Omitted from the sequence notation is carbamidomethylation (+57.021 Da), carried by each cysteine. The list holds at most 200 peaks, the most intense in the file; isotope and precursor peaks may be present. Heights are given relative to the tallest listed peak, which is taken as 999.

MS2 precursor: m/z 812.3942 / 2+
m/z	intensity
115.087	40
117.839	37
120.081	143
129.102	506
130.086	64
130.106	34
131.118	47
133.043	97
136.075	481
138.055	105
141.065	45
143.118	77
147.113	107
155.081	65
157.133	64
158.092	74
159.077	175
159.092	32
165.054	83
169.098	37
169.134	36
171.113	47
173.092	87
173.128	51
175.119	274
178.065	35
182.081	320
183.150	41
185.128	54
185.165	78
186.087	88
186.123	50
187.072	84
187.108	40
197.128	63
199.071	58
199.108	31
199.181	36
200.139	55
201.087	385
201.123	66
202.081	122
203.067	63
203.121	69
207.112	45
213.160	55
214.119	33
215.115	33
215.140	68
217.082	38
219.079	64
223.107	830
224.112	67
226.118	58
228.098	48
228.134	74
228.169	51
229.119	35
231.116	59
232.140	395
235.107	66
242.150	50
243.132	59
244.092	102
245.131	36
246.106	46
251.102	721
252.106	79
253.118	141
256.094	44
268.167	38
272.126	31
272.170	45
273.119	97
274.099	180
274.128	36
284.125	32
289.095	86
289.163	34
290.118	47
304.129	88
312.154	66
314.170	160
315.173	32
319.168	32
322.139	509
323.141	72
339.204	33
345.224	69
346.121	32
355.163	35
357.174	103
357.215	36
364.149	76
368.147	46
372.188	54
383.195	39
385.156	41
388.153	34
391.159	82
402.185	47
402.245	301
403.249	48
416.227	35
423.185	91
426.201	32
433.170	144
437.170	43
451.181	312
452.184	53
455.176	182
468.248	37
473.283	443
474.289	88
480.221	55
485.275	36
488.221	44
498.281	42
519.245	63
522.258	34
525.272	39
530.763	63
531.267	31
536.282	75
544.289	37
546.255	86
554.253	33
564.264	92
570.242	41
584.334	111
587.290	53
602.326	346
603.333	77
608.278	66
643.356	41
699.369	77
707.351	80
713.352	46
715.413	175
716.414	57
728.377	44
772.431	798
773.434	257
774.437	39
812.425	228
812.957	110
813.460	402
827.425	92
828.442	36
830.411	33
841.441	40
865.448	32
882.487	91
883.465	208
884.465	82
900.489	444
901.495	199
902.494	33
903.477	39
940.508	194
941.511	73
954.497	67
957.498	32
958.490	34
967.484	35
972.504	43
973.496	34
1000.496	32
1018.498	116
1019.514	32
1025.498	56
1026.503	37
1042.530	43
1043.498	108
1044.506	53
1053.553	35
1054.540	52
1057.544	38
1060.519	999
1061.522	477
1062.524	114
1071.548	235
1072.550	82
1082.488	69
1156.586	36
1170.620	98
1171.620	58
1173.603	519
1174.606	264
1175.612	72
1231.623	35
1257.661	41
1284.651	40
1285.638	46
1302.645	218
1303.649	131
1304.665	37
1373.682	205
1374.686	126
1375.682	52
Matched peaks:
Imm-C(cam) 133.043
Imm-Y 136.075
internal GL-CO 143.118
y1-NH3 158.092
internal GL 171.113
internal AE-CO 173.092
y1 175.119
internal QG 186.087
internal AE 201.087
internal YA-CO 207.112
y2-NH3 215.115
internal EL-CO 215.140
a2 223.107
a2+i 224.112
internal GIG 228.134
y2 232.140
internal YA 235.107
internal AGI 242.150
internal EL 243.132
b2 251.102
b2+i 252.106
internal CQ 289.095
b3-H2O 304.129
internal AEL 314.170
internal AEL+i 315.173
b3 322.139
b3+i 323.141
y3 345.224
internal YAE 364.149
y4 402.245
y4+i 403.249
a4 423.185
b4-H2O 433.170
b4 451.181
b4+i 452.184
y5 473.283
y5+i 474.289
y10^2 530.763
y10^2+i 531.267
b5-H2O 546.255
b5 564.264
y6 602.326
y6+i 603.333
y7 715.413
y7+i 716.414
y8 772.431
y8+i 773.434
y8+2i 774.437
y9-H2O 882.487
y9-NH3 883.465
y9-NH3+i 884.465
y9 900.489
y9+i 901.495
y9+2i 902.494
y10-NH3 1043.498
y10-NH3+i 1044.506
y10 1060.519
y10+i 1061.522
y10+2i 1062.524
y11-NH3 1156.586
y11 1173.603
y11+i 1174.606
y11+2i 1175.612
y12 1302.645
y12+i 1303.649
y13 1373.682
y13+i 1374.686
y13+2i 1375.682
Proposed sequence: SYAELCQGLEAGIGR
Confidence: confident
Mods: only the fixed ones
Calculated monoisotopic mass: 1622.7723 Da
Cleavages seen: 13 of 14
Precursor neutral mass: 1622.774 Da
Stretches of unproven order: S1-Y2

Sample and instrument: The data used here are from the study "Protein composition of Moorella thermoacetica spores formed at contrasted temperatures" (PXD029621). Sample organism: Moorella thermoacetica ATCC 39073. The sample: strain: ATCC 39073; material: spores; treatment: sporulation at 55 °C; medium: meat liver agar; extract: total spore protein extract. The peptides come from proteins digested with trypsin. Peptides were fragmented with HCD and the spectra were recorded on Exactive Plus.